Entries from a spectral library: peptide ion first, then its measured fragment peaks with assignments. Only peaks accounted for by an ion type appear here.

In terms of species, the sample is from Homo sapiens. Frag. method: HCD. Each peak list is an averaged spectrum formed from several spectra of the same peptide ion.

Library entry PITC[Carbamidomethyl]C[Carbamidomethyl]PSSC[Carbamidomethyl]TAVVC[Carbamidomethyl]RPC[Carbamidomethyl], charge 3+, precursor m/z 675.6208
<peaks>
- [133.043] 159 <Imm-C(cam)>
- [173.092] 66 <int TA>
- [179.048] 50 <y1>
- [183.150] 181 <a2>
- [211.145] 91 <b2>
- [262.086] 51 <int TC[Carbamidomethyl]>
- [276.102] 273 <y2>
- [312.193] 71 <b3>
- [317.139] 50 <int C[Carbamidomethyl]R>
- [321.069] 49 <int C[Carbamidomethyl]C[Carbamidomethyl]>
- [346.155] 80 <y5++>
- [416.208] 72 <int VC[Carbamidomethyl]R>
- [422.118] 62 <int TC[Carbamidomethyl]C[Carbamidomethyl]>
- [432.204] 159 <y3>
- [472.223] 71 <b4>
- [515.276] 43 <int VVC[Carbamidomethyl]R>
- [592.234] 761 <y4>
- [604.254] 50 <a5>
- [614.244] 41 <b5-H2O>
- [632.255] 297 <b5>
- [691.303] 999 <y5>
- [790.372] 716 <y6>
- [798.332] 82 <b7-H2O>
- [816.347] 86 <b7>
- [861.409] 260 <y7>
- [862.412] 271 <y7 isotope>
- [885.360] 65 <b8-H2O>
- [903.374] 101 <b8>
- [962.457] 159 <y8>
- [1146.445] 47 <b10-H2O>
- [1147.446] 60 <b10-H2O isotope>
- [1235.486] 41 <b11>
</peaks>
Posterior probability: 0.99

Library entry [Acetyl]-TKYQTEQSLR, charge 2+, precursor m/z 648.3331
<peaks>
- [116.071] 29 <a1>
- [136.076] 61 <Imm-Y>
- [158.093] 14 <y1-NH3>
- [175.119] 119 <y1>
- [254.151] 193 <b2-H2O>
- [255.135] 30 <b2-NH3>
- [272.161] 156 <b2>
- [288.203] 25 <y2>
- [292.130] 35 <int YQ>
- [375.236] 51 <y3>
- [417.215] 50 <b3-H2O>
- [435.225] 127 <b3>
- [486.267] 19 <y4-NH3>
- [503.295] 125 <y4>
- [563.285] 20 <b4>
- [568.291] 15 <y9-NH3++>
- [576.806] 44 <y9++>
- [577.307] 49 <y9++ isotope>
- [632.338] 114 <y5>
- [639.330] 118 <p-H2O++>
- [733.386] 400 <y6>
- [843.434] 61 <y7-H2O>
- [844.424] 84 <y7-NH3>
- [861.445] 443 <y7>
- [1006.500] 34 <y8-H2O>
- [1007.487] 42 <y8-NH3>
- [1024.509] 999 <y8>
</peaks>
Posterior probability: 0.99